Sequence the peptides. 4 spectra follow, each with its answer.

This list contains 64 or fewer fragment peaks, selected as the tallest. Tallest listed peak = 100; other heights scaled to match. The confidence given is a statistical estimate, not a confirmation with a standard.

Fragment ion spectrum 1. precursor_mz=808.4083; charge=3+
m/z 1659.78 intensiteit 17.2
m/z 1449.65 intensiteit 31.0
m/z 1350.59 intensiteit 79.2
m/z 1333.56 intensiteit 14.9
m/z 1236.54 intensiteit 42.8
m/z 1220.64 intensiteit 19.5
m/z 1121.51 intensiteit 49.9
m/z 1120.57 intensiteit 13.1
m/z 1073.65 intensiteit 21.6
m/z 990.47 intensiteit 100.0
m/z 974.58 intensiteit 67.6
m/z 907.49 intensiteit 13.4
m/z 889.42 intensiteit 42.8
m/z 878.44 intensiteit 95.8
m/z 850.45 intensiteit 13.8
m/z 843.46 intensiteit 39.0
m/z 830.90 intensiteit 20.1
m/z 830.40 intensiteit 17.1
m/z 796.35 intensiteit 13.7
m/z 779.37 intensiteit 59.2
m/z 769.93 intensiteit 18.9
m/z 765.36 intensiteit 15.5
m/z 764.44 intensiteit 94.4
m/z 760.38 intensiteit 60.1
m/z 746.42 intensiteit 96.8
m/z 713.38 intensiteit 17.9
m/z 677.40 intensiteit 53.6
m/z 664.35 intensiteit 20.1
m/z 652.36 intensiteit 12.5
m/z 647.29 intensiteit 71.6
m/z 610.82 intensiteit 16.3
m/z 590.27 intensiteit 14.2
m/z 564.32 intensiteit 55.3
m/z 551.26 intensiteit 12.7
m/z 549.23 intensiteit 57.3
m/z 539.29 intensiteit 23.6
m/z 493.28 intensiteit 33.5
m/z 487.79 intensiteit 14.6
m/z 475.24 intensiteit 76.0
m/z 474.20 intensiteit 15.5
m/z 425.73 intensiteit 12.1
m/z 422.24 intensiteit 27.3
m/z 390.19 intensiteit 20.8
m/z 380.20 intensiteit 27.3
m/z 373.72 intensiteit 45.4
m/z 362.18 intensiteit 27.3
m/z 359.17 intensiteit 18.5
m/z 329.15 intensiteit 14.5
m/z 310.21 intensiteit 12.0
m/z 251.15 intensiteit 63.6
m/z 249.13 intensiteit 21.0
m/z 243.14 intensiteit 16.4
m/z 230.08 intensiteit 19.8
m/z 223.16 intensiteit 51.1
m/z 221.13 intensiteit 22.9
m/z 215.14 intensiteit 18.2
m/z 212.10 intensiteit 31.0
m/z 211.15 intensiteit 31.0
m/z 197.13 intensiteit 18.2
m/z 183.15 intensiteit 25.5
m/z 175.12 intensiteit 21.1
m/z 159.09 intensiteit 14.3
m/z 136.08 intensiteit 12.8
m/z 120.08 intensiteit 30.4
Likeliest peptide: HLEIALSPLVNDMTELGDHYR
How sure: high
Explained peaks:
m/z 1659.78 intensiteit 17.2 y14
m/z 1449.65 intensiteit 31.0 y12
m/z 1350.59 intensiteit 79.2 y11
m/z 1333.56 intensiteit 14.9 y11-NH3
m/z 1236.54 intensiteit 42.8 y10
m/z 1220.64 intensiteit 19.5 none
m/z 1121.51 intensiteit 49.9 y9
m/z 1120.57 intensiteit 13.1 none
m/z 1073.65 intensiteit 21.6 b10
m/z 990.47 intensiteit 100.0 y8
m/z 974.58 intensiteit 67.6 b9
m/z 907.49 intensiteit 13.4 none
m/z 889.42 intensiteit 42.8 y7
m/z 878.44 intensiteit 95.8 none
m/z 850.45 intensiteit 13.8 none
m/z 843.46 intensiteit 39.0 none
m/z 830.90 intensiteit 20.1 y14 2+ M+1
m/z 830.40 intensiteit 17.1 y14 2+
m/z 796.35 intensiteit 13.7 none
m/z 779.37 intensiteit 59.2 none
m/z 769.93 intensiteit 18.9 none
m/z 765.36 intensiteit 15.5 none
m/z 764.44 intensiteit 94.4 b7
m/z 760.38 intensiteit 60.1 y6
m/z 746.42 intensiteit 96.8 b7-H2O
m/z 713.38 intensiteit 17.9 none
m/z 677.40 intensiteit 53.6 b6
m/z 664.35 intensiteit 20.1 none
m/z 652.36 intensiteit 12.5 none
m/z 647.29 intensiteit 71.6 y5
m/z 610.82 intensiteit 16.3 none
m/z 590.27 intensiteit 14.2 y4
m/z 564.32 intensiteit 55.3 b5
m/z 551.26 intensiteit 12.7 none
m/z 549.23 intensiteit 57.3 none
m/z 539.29 intensiteit 23.6 int PLVND
m/z 493.28 intensiteit 33.5 b4
m/z 487.79 intensiteit 14.6 b9 2+
m/z 475.24 intensiteit 76.0 y3
m/z 474.20 intensiteit 15.5 none
m/z 425.73 intensiteit 12.1 none
m/z 422.24 intensiteit 27.3 b8-H2O 2+
m/z 390.19 intensiteit 20.8 none
m/z 380.20 intensiteit 27.3 b3
m/z 373.72 intensiteit 45.4 b7-H2O 2+
m/z 362.18 intensiteit 27.3 b3-H2O
m/z 359.17 intensiteit 18.5 none
m/z 329.15 intensiteit 14.5 int VND
m/z 310.21 intensiteit 12.0 int PLV
m/z 251.15 intensiteit 63.6 b2
m/z 249.13 intensiteit 21.0 none
m/z 243.14 intensiteit 16.4 int LE
m/z 230.08 intensiteit 19.8 int ND
m/z 223.16 intensiteit 51.1 a2
m/z 221.13 intensiteit 22.9 none
m/z 215.14 intensiteit 18.2 int LE-CO
m/z 212.10 intensiteit 31.0 none
m/z 211.15 intensiteit 31.0 int PL
m/z 197.13 intensiteit 18.2 none
m/z 183.15 intensiteit 25.5 int PL-CO
m/z 175.12 intensiteit 21.1 y1
m/z 159.09 intensiteit 14.3 none
m/z 136.08 intensiteit 12.8 imm Y
m/z 120.08 intensiteit 30.4 none

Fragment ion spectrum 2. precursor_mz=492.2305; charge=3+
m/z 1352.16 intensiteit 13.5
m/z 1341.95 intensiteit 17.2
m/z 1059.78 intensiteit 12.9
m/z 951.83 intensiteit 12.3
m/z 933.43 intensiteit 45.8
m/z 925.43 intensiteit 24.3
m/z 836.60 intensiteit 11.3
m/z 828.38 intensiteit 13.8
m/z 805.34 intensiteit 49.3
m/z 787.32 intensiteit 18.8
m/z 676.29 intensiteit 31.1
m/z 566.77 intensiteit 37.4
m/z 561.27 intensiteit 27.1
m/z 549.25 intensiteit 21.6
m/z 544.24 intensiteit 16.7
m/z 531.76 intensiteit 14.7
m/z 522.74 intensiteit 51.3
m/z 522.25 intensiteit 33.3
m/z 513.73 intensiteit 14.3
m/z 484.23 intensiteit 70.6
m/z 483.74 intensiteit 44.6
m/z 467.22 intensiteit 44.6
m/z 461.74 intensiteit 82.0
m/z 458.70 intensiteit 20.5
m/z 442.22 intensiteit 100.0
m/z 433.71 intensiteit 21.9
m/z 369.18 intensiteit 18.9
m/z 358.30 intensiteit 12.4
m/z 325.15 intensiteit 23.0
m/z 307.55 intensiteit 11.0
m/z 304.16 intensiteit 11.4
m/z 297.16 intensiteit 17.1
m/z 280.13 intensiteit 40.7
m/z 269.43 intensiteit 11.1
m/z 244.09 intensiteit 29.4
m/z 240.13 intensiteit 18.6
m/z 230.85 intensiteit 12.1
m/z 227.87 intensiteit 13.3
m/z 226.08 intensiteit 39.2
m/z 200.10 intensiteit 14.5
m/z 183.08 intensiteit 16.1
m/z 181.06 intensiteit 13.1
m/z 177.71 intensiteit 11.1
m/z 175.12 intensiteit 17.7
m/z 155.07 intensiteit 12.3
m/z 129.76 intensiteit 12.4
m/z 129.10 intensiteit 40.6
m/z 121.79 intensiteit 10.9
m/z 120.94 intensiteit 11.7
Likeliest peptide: ENVAQKEDQEER
How sure: high
Explained peaks:
m/z 1352.16 intensiteit 13.5 none
m/z 1341.95 intensiteit 17.2 none
m/z 1059.78 intensiteit 12.9 none
m/z 951.83 intensiteit 12.3 none
m/z 933.43 intensiteit 45.8 y7
m/z 925.43 intensiteit 24.3 none
m/z 836.60 intensiteit 11.3 none
m/z 828.38 intensiteit 13.8 none
m/z 805.34 intensiteit 49.3 y6
m/z 787.32 intensiteit 18.8 y6-H2O
m/z 676.29 intensiteit 31.1 y5
m/z 566.77 intensiteit 37.4 y9 2+
m/z 561.27 intensiteit 27.1 y4
m/z 549.25 intensiteit 21.6 none
m/z 544.24 intensiteit 16.7 y4-NH3
m/z 531.76 intensiteit 14.7 none
m/z 522.74 intensiteit 51.3 y8-NH3 2+
m/z 522.25 intensiteit 33.3 y8-H2O 2+
m/z 513.73 intensiteit 14.3 none
m/z 484.23 intensiteit 70.6 none
m/z 483.74 intensiteit 44.6 none
m/z 467.22 intensiteit 44.6 y7 2+
m/z 461.74 intensiteit 82.0 none
m/z 458.70 intensiteit 20.5 y7-NH3 2+
m/z 442.22 intensiteit 100.0 none
m/z 433.71 intensiteit 21.9 none
m/z 369.18 intensiteit 18.9 none
m/z 358.30 intensiteit 12.4 none
m/z 325.15 intensiteit 23.0 b3-H2O
m/z 307.55 intensiteit 11.0 none
m/z 304.16 intensiteit 11.4 y2
m/z 297.16 intensiteit 17.1 none
m/z 280.13 intensiteit 40.7 none
m/z 269.43 intensiteit 11.1 none
m/z 244.09 intensiteit 29.4 b2
m/z 240.13 intensiteit 18.6 none
m/z 230.85 intensiteit 12.1 none
m/z 227.87 intensiteit 13.3 none
m/z 226.08 intensiteit 39.2 b2-H2O
m/z 200.10 intensiteit 14.5 none
m/z 183.08 intensiteit 16.1 none
m/z 181.06 intensiteit 13.1 none
m/z 177.71 intensiteit 11.1 none
m/z 175.12 intensiteit 17.7 y1
m/z 155.07 intensiteit 12.3 none
m/z 129.76 intensiteit 12.4 none
m/z 129.10 intensiteit 40.6 none
m/z 121.79 intensiteit 10.9 none
m/z 120.94 intensiteit 11.7 none

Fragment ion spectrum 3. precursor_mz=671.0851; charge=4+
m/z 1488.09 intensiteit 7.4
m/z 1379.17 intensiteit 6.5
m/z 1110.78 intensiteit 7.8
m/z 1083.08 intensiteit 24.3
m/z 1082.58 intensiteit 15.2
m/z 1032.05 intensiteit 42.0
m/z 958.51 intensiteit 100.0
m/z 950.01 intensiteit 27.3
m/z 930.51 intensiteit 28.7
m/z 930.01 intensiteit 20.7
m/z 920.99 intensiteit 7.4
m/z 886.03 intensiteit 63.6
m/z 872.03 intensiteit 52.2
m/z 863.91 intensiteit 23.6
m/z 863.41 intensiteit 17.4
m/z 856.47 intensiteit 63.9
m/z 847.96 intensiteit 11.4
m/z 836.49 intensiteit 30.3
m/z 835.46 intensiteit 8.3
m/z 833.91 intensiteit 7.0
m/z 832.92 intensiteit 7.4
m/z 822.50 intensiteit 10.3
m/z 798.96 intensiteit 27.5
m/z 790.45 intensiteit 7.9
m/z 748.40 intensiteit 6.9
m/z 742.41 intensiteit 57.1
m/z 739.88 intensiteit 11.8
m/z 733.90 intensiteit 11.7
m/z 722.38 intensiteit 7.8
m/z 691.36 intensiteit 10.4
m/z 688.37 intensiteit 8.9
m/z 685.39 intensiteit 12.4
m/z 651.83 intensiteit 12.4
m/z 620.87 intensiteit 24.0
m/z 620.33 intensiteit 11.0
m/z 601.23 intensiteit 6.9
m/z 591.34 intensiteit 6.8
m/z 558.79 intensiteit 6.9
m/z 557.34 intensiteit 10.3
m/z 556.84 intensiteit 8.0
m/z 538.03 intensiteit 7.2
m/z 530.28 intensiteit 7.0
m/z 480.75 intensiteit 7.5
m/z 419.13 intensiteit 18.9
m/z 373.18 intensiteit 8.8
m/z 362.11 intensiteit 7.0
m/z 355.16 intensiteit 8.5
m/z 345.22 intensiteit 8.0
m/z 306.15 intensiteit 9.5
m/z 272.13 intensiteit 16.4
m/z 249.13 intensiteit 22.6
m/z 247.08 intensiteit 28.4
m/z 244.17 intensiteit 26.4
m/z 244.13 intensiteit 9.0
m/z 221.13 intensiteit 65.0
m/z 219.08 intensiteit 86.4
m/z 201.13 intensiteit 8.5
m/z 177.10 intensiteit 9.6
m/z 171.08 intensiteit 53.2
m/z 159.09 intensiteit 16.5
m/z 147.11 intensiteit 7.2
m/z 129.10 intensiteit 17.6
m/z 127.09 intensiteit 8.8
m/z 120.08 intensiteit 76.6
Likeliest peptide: DMDGVTFGFDINEQLLSSGARRPR
How sure: high
Explained peaks:
m/z 1488.09 intensiteit 7.4 none
m/z 1379.17 intensiteit 6.5 none
m/z 1110.78 intensiteit 7.8 none
m/z 1083.08 intensiteit 24.3 y19 2+ M+1
m/z 1082.58 intensiteit 15.2 y19 2+
m/z 1032.05 intensiteit 42.0 y18 2+
m/z 958.51 intensiteit 100.0 y17 2+
m/z 950.01 intensiteit 27.3 y17-NH3 2+
m/z 930.51 intensiteit 28.7 y16 2+ M+1
m/z 930.01 intensiteit 20.7 y16 2+
m/z 920.99 intensiteit 7.4 y16-H2O 2+
m/z 886.03 intensiteit 63.6 none
m/z 872.03 intensiteit 52.2 none
m/z 863.91 intensiteit 23.6 none
m/z 863.41 intensiteit 17.4 none
m/z 856.47 intensiteit 63.9 y15 2+
m/z 847.96 intensiteit 11.4 y15-NH3 2+
m/z 836.49 intensiteit 30.3 none
m/z 835.46 intensiteit 8.3 none
m/z 833.91 intensiteit 7.0 none
m/z 832.92 intensiteit 7.4 none
m/z 822.50 intensiteit 10.3 none
m/z 798.96 intensiteit 27.5 y14 2+
m/z 790.45 intensiteit 7.9 y14-NH3 2+
m/z 748.40 intensiteit 6.9 none
m/z 742.41 intensiteit 57.1 y13 2+
m/z 739.88 intensiteit 11.8 none
m/z 733.90 intensiteit 11.7 y13-NH3 2+
m/z 722.38 intensiteit 7.8 none
m/z 691.36 intensiteit 10.4 none
m/z 688.37 intensiteit 8.9 y18 3+
m/z 685.39 intensiteit 12.4 y12 2+
m/z 651.83 intensiteit 12.4 none
m/z 620.87 intensiteit 24.0 y11 2+
m/z 620.33 intensiteit 11.0 y16 3+
m/z 601.23 intensiteit 6.9 b6-H2O
m/z 591.34 intensiteit 6.8 none
m/z 558.79 intensiteit 6.9 none
m/z 557.34 intensiteit 10.3 y10 2+ M+1
m/z 556.84 intensiteit 8.0 y10 2+
m/z 538.03 intensiteit 7.2 none
m/z 530.28 intensiteit 7.0 none
m/z 480.75 intensiteit 7.5 none
m/z 419.13 intensiteit 18.9 b4
m/z 373.18 intensiteit 8.8 int DGVT
m/z 362.11 intensiteit 7.0 b3
m/z 355.16 intensiteit 8.5 none
m/z 345.22 intensiteit 8.0 none
m/z 306.15 intensiteit 9.5 int TFG
m/z 272.13 intensiteit 16.4 int DGV
m/z 249.13 intensiteit 22.6 int TF
m/z 247.08 intensiteit 28.4 b2
m/z 244.17 intensiteit 26.4 none
m/z 244.13 intensiteit 9.0 none
m/z 221.13 intensiteit 65.0 int TF-CO
m/z 219.08 intensiteit 86.4 a2
m/z 201.13 intensiteit 8.5 int VT
m/z 177.10 intensiteit 9.6 none
m/z 171.08 intensiteit 53.2 none
m/z 159.09 intensiteit 16.5 none
m/z 147.11 intensiteit 7.2 none
m/z 129.10 intensiteit 17.6 none
m/z 127.09 intensiteit 8.8 none
m/z 120.08 intensiteit 76.6 imm F

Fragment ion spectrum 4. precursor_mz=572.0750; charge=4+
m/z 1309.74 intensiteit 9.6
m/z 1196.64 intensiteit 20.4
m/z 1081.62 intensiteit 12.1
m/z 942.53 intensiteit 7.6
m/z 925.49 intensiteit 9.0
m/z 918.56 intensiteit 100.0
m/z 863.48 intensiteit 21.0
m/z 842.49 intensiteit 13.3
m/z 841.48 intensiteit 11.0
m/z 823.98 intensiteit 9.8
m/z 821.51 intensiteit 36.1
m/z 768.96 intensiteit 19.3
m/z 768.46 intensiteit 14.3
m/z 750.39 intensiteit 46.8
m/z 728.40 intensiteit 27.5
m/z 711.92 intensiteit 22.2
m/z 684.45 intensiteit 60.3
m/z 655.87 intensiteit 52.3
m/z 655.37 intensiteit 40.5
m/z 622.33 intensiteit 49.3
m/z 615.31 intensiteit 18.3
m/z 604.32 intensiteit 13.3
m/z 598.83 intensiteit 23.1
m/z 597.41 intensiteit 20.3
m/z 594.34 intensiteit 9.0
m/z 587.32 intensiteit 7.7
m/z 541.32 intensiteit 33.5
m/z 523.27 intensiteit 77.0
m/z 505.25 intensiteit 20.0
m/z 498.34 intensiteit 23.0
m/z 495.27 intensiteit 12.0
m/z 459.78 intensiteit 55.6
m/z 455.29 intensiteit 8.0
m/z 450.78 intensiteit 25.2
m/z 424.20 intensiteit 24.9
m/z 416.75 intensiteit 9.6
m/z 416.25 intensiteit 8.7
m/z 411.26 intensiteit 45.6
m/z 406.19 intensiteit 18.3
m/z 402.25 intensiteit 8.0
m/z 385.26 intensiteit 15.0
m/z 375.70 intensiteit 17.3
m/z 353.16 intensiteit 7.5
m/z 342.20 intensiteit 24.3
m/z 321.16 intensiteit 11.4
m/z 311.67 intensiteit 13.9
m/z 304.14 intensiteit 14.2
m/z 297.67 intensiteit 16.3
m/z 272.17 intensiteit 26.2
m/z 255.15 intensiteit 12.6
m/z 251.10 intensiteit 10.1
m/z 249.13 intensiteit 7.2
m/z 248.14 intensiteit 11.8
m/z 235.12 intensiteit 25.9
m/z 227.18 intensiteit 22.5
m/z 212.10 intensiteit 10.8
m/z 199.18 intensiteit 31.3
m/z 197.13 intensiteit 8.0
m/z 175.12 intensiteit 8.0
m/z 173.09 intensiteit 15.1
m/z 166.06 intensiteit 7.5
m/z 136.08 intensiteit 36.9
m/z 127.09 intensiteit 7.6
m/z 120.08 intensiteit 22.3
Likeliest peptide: GGHTAVVQLLLDYPHSVILPR
How sure: high
Explained peaks:
m/z 1309.74 intensiteit 9.6 y11
m/z 1196.64 intensiteit 20.4 y10
m/z 1081.62 intensiteit 12.1 y9
m/z 942.53 intensiteit 7.6 none
m/z 925.49 intensiteit 9.0 none
m/z 918.56 intensiteit 100.0 y8
m/z 863.48 intensiteit 21.0 b9
m/z 842.49 intensiteit 13.3 none
m/z 841.48 intensiteit 11.0 none
m/z 823.98 intensiteit 9.8 y14-NH3 2+
m/z 821.51 intensiteit 36.1 y7
m/z 768.96 intensiteit 19.3 y13 2+ M+1
m/z 768.46 intensiteit 14.3 y13 2+
m/z 750.39 intensiteit 46.8 b8
m/z 728.40 intensiteit 27.5 none
m/z 711.92 intensiteit 22.2 y12 2+
m/z 684.45 intensiteit 60.3 y6
m/z 655.87 intensiteit 52.3 y11 2+ M+1
m/z 655.37 intensiteit 40.5 y11 2+
m/z 622.33 intensiteit 49.3 b7
m/z 615.31 intensiteit 18.3 none
m/z 604.32 intensiteit 13.3 b7-H2O
m/z 598.83 intensiteit 23.1 y10 2+
m/z 597.41 intensiteit 20.3 y5
m/z 594.34 intensiteit 9.0 a7
m/z 587.32 intensiteit 7.7 none
m/z 541.32 intensiteit 33.5 y9 2+
m/z 523.27 intensiteit 77.0 b6
m/z 505.25 intensiteit 20.0 b6-H2O
m/z 498.34 intensiteit 23.0 y4
m/z 495.27 intensiteit 12.0 a6
m/z 459.78 intensiteit 55.6 y8 2+
m/z 455.29 intensiteit 8.0 int LLLD
m/z 450.78 intensiteit 25.2 y8-H2O 2+
m/z 424.20 intensiteit 24.9 b5
m/z 416.75 intensiteit 9.6 none
m/z 416.25 intensiteit 8.7 none
m/z 411.26 intensiteit 45.6 y7 2+
m/z 406.19 intensiteit 18.3 b5-H2O
m/z 402.25 intensiteit 8.0 y7-H2O 2+
m/z 385.26 intensiteit 15.0 y3
m/z 375.70 intensiteit 17.3 b8 2+
m/z 353.16 intensiteit 7.5 b4
m/z 342.20 intensiteit 24.3 int LLD
m/z 321.16 intensiteit 11.4 none
m/z 311.67 intensiteit 13.9 b7 2+
m/z 304.14 intensiteit 14.2 none
m/z 297.67 intensiteit 16.3 none
m/z 272.17 intensiteit 26.2 y2
m/z 255.15 intensiteit 12.6 y2-NH3
m/z 251.10 intensiteit 10.1 none
m/z 249.13 intensiteit 7.2 none
m/z 248.14 intensiteit 11.8 none
m/z 235.12 intensiteit 25.9 int PH
m/z 227.18 intensiteit 22.5 int LL
m/z 212.10 intensiteit 10.8 none
m/z 199.18 intensiteit 31.3 int LL-CO
m/z 197.13 intensiteit 8.0 none
m/z 175.12 intensiteit 8.0 y1
m/z 173.09 intensiteit 15.1 int TA
m/z 166.06 intensiteit 7.5 none
m/z 136.08 intensiteit 36.9 imm Y
m/z 127.09 intensiteit 7.6 none
m/z 120.08 intensiteit 22.3 none

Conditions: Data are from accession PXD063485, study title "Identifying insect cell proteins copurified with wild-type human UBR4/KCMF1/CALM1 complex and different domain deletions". This sample is of Trichoplusia ni origin. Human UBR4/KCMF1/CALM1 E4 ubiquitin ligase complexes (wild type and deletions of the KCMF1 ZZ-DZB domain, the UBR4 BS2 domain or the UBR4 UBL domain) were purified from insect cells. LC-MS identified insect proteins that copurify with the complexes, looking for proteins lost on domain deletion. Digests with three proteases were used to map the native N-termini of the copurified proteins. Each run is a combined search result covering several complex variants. Sample details: strain: High Five cells; material: purified recombinant human UBR4/KCMF1/CALM1 complex with copurified insect proteins; extract: HisTrap affinity and size-exclusion purification. Proteins were cut into peptides with trypsin. Run on Orbitrap Exploris 480, fragmented with HCD.